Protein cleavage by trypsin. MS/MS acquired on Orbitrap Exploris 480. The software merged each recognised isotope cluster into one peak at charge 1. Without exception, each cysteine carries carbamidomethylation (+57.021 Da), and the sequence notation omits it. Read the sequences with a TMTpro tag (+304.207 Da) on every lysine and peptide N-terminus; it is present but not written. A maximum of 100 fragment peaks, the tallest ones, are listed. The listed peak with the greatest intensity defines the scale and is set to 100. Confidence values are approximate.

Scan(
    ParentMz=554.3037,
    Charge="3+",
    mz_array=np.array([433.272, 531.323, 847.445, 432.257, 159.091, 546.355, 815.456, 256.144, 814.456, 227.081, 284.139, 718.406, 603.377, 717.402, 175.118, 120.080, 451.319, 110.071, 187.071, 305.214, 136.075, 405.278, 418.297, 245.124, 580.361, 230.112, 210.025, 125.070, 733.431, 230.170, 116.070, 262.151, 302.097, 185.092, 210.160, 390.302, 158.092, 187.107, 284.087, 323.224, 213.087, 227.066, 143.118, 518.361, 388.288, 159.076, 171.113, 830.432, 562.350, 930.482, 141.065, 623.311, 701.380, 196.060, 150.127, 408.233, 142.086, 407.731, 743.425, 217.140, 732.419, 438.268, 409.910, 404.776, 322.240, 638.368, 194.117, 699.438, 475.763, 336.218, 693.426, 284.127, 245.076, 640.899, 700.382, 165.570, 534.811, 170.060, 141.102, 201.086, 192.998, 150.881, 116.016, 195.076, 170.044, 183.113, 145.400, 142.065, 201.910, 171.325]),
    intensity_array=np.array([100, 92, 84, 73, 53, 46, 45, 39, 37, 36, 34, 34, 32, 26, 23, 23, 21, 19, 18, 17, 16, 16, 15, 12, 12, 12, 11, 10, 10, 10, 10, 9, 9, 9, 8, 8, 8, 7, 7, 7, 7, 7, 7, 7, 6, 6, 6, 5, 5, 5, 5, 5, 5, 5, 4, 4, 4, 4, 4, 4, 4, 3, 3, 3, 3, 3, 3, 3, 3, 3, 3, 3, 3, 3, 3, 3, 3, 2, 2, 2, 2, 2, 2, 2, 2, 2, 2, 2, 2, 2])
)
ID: QLGEDPWVGISR
Probability correct: 99%
Mods: only the fixed ones | Monoisotopic mass: 1659.8905 Da | Mass error: -0.7 ppm | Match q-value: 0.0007 | Residues whose order the peaks leave open: G9-I10
Explained peaks:
143.118 → internal-LG-CO
158.092 → y1-NH3
159.076 → internal-GE-CO
159.091 → imm(W)
171.113 → internal-LG
175.118 → y1
185.092 → internal-DP-CO
187.071 → internal-GE
213.087 → internal-DP
227.066 → internal-ED-H2O
245.076 → internal-ED
245.124 → y2-NH3
256.144 → internal-PW-CO
262.151 → y2
284.087 → internal-GED-H2O
284.139 → internal-PW
302.097 → internal-GED
305.214 → intact tag
405.278 → a1
407.731 → y7^2
408.233 → y7^2 iso1
432.257 → y4
433.272 → b1
518.361 → a2
531.323 → y5
546.355 → b2
603.377 → b3
700.382 → y6-NH3
717.402 → y6
732.419 → b4
814.456 → y7
847.445 → b5